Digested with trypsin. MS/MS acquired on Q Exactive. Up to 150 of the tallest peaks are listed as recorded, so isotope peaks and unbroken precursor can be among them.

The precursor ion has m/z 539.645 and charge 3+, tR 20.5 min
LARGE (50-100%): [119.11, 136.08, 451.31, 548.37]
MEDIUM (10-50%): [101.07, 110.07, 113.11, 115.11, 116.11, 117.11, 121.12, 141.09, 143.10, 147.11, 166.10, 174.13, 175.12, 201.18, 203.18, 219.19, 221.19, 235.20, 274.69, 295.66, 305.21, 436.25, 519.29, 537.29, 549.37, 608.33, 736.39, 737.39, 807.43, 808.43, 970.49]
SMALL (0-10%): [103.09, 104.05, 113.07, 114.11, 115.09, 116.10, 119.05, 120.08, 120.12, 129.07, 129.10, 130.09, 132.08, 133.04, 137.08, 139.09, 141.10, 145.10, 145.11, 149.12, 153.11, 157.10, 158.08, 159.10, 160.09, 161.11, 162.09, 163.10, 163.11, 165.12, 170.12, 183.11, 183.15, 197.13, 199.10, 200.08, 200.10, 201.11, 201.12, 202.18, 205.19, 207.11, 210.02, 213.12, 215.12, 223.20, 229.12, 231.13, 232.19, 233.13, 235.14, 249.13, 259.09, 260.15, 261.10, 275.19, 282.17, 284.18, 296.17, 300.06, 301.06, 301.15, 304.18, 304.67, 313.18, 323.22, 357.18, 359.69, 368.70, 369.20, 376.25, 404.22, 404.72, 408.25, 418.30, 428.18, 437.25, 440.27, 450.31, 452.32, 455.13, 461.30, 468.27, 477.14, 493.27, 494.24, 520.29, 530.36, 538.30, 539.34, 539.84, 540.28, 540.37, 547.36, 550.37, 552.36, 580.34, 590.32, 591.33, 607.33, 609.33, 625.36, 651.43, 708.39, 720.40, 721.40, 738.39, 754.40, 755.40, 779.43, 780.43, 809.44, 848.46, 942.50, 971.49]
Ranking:
1. (itraq8)-MTAQAYVPK(itraq8): very high, 99%
Modified residues: an iTRAQ 8-plex tag on the N-terminus and an iTRAQ 8-plex tag on K9
Molecular formula: C59[13C]14H121N17[15N]2O19S
Calculated monoisotopic mass: 1615.9217 Da
Explained intensity: 62%
Neutral mass: 1615.913 Da
Order taken from the database: none
Peak annotations:
101.07 immonium Q
104.05 immonium M
113.11 reporter
114.11 reporter
115.11 reporter
116.10 reporter
116.11 reporter
117.11 reporter
119.11 reporter
120.12 reporter
121.12 reporter
136.08 immonium Y
137.08 immonium Y iso1
197.13 VP internal
200.10 AQ internal
274.69 y2^2
275.19 y2^2 iso1
301.15 TAQ internal
305.21 whole tag
408.25 a1
436.25 b1
437.25 b1 iso1
451.31 y1
452.32 y1 iso1
519.29 b2-H2O
520.29 b2-H2O iso1
530.36 y2-H2O
537.29 b2
538.30 b2 iso1
548.37 y2
549.37 y2 iso1
550.37 y2 iso2
580.34 a3
590.32 b3-H2O
591.33 y8^2
608.33 b3
609.33 b3 iso1
708.39 a4
736.39 b4
737.39 b4 iso1
738.39 b4 iso2
779.43 a5
780.43 a5 iso1
807.43 b5
808.43 b5 iso1
809.44 b5 iso2
942.50 a6
970.49 b6
971.49 b6 iso1